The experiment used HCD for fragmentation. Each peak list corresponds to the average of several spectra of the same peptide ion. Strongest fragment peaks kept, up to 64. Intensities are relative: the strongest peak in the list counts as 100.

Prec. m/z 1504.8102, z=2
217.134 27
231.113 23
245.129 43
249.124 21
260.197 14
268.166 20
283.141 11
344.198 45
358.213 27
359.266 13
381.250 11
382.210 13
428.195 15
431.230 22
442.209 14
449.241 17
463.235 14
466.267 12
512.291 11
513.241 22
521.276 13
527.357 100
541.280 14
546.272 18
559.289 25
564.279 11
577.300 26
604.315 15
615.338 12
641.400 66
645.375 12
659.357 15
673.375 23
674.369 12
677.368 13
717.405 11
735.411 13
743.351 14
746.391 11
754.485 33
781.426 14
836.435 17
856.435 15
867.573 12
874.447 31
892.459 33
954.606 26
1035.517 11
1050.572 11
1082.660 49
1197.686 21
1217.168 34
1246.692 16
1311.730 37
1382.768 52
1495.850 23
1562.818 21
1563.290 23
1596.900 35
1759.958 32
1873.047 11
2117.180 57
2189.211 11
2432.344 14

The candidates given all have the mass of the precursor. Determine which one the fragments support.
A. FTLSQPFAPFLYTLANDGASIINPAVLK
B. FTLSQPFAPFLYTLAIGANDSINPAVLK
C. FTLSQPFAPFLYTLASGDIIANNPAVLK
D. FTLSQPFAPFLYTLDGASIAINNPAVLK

(A)
Matched fragment ions of the b and y series: 21 for A, 18 for B, 17 for C and 16 for D.

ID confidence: 99%
Assigned peaks:
- 260.197: y2
- 359.266: y3
- 527.357: y5
- 641.400: y6
- 754.485: y7
- 867.573: y8
- 954.606: y9
- 1082.660: y11
- 1197.686: y12
- 1311.730: y13
- 1382.768: y14
- 1495.850: y15
- 1596.900: y16
- 1759.958: y17
- 1873.047: y18
- 2117.180: y20
- 2432.344: y23
- 249.124: b2
- 449.241: b4
- 577.300: b5
- 892.459: b8
- 1050.572: y20-17^2
- 231.113: b2-18
- 344.198: b3-18
- 431.230: b4-18
- 559.289: b5-18
- 874.447: b8-18
- 217.134: int PF-28
- 245.129: int PF
- 268.166: int PAV
- 283.141: int NPA
- 358.213: int PFL
- 381.250: int PAVL
- 382.210: int NPAV
- 463.235: int FAPF
- 521.276: int PFLY
- 673.375: int PFAPFL
- 735.411: int PFLYTL
- 674.369: int PFAPFL M+1